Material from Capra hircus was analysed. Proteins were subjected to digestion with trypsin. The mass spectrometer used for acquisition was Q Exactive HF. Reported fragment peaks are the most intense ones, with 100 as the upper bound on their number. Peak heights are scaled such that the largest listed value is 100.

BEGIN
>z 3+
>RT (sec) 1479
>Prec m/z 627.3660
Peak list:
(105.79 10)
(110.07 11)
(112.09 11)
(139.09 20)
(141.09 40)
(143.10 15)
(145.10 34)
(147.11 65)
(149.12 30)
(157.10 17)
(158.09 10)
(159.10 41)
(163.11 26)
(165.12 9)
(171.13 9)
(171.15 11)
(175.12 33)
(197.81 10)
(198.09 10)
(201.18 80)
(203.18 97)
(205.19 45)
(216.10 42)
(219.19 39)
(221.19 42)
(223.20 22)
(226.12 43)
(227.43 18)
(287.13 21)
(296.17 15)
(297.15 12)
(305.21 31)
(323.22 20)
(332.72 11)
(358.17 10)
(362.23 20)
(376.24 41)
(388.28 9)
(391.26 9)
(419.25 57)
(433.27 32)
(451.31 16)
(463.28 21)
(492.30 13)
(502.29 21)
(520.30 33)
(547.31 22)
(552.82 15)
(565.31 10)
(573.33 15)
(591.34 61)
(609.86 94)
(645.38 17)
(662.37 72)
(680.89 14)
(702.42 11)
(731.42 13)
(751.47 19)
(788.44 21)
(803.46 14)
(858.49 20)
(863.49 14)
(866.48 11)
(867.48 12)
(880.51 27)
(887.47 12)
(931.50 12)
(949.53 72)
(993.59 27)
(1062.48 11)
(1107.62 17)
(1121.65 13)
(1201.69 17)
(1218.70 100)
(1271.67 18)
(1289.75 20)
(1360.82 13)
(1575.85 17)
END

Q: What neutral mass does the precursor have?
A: (m/z − 1.00728) × 3 = 1879.076 Da.

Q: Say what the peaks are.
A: y1 = 175.12, y3++ = 332.72, y4 = 751.47, y4++ = 376.24, y5 = 880.51, y6 = 993.59, y7 = 1121.65, y8 = 1218.70, y8++ = 609.86, y9 = 1289.75, y9++ = 645.38, y10++ = 680.89, y11++ = 731.42, b1 = 419.25, b2 = 520.30, b3 = 591.34, b4 = 662.37, b6 = 887.47, y1-NH3 = 158.09, y5-NH3 = 863.49, y7-NH3++ = 552.82, y8-NH3 = 1201.69, b2-H2O = 502.29, b3-H2O = 573.33, a1 = 391.26, a2 = 492.30, int(APQ) = 297.15, immonium R-NH3 = 112.09, tag ion = 305.21

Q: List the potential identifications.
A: [iTRAQ8plex]-NTAAPQLESGK[iTRAQ8plex]R
How sure: 0.99
Other possibilities: none